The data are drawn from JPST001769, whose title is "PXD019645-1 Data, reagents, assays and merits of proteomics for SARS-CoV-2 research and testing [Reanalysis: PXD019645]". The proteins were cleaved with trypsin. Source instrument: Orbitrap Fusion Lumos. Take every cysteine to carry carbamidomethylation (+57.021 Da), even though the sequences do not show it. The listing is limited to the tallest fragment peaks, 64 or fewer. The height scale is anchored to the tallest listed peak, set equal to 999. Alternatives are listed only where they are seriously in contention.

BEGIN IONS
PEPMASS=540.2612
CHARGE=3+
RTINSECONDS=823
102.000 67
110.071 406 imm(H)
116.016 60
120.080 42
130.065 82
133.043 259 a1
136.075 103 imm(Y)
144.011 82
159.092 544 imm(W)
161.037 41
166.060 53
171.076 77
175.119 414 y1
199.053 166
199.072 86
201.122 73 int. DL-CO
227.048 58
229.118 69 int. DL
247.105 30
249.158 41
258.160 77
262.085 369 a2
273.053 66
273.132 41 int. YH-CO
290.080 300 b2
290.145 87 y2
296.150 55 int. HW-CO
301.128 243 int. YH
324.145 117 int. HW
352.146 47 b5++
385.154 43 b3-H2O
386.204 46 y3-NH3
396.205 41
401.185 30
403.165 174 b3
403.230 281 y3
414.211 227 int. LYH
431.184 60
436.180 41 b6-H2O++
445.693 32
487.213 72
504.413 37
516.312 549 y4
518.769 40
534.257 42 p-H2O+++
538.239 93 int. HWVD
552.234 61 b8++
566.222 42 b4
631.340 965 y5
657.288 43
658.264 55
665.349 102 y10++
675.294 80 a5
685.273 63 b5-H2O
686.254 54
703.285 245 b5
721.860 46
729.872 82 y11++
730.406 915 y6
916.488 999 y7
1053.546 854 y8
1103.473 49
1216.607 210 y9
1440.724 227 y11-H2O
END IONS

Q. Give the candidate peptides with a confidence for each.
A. CELYHWVDLLDR
ID confidence: confident
Runners-up: none found

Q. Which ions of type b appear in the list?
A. b2, b3, b4, b5 and b8.

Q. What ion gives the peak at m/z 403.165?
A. It is b3 at m/z 403.165: the first 3 residues (CEL), charge 1+.

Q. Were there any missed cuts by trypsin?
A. The peptide contains none.